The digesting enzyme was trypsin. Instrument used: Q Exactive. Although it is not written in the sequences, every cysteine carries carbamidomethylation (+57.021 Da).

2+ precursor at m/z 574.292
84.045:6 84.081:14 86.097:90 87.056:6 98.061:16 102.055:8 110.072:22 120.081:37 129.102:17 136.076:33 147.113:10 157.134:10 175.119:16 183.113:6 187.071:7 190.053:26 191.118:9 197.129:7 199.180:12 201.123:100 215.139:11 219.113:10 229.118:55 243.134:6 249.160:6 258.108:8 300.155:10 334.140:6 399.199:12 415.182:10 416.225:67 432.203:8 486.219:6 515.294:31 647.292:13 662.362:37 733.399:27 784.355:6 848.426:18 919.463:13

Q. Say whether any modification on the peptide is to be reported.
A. No, none.

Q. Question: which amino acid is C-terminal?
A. Arginine [R].

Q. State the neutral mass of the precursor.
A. Evaluating 2 × (m/z − 1.00728) gives 1146.569 Da.

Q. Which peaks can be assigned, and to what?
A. 175.119 = y1 | 416.225 = y4 | 515.294 = y5 | 662.362 = y6 | 733.399 = y7 | 848.426 = y8 | 919.463 = y9 | 229.118 = b2 | 300.155 = b3 | 415.182 = b4 | 486.219 = b5 | 399.199 = y4-NH3 | 201.123 = a2 | 187.071 = int AD | 191.118 = int AF-CO | 197.129 = int VP | 219.113 = int AF | 258.108 = int ADA | 334.140 = int DAF | 86.097 = imm L/I | 120.081 = imm F

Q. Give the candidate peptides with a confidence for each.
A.
1) DLADAFVPSGR - very strong

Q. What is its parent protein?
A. Acid ceramidase (asah1b, A0A8C4IGN0), residues 79 to 89.